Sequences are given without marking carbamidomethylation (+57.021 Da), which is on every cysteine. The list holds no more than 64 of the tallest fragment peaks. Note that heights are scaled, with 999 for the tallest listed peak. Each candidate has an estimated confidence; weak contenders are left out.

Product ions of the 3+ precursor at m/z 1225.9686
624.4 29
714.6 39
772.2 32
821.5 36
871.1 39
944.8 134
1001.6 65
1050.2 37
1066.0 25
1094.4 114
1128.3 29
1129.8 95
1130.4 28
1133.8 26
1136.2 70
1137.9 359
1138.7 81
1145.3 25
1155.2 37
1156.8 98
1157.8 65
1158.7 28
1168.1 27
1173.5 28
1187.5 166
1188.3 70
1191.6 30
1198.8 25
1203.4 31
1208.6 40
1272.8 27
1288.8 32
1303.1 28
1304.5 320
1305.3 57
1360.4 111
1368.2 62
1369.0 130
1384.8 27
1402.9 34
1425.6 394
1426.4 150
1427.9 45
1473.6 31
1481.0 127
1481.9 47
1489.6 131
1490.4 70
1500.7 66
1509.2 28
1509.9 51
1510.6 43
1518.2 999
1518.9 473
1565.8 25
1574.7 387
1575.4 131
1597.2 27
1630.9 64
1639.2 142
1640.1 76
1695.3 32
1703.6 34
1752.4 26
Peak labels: {"1156.8": "y10", "1427.9": "y12", "821.5": "y14^2", "871.1": "y15^2", "1094.4": "y19^2", "1137.9": "y20^2", "1187.5": "y21^2", "1304.5": "y23^2", "1368.2": "y24^2", "1518.2": "y27^2", "1574.7": "y28^2", "1639.2": "y29^2", "1402.9": "b13", "1203.4": "b22^2", "1518.9": "a15", "1425.6": "y25^2 or b26^2", "1489.6": "b14 or y26^2", "1157.8": "y10 isotope"}
Call: GTIQELGQNQYAVSGEIFVVDRN[+0.9840]TVEITELPVR, strong
Formula: C161H259N43O55
Precursor mass error: +1.3 ppm
Backbone bonds with an ion: 13 of 32
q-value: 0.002
From protein: DNA topoisomerase 2-beta (TOP2B, Q02880)
Residues: 918-950
Protein's organism: Homo sapiens
Measured neutral mass: 3674.884 Da
Order taken from the database: G1-Q4, G7-N9, Y11-A12, G15-F18, V20-D21, T24-R33

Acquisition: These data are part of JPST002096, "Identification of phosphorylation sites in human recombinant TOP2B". Sample organism: Homo sapiens. Conditions of this sample: strain: HEK293 (protein source); material: recombinant deubiquitinated TOP2B protein, gel band; treatment: ERK2 kinase; method: nano C18 LC-MS/MS, LTQ-Orbitrap Velos Pro, CID top-10. The protein sample was treated with trypsin for digestion. Tandem mass spectra were obtained by CID. Fragment m/z values are accurate only to about 0.5.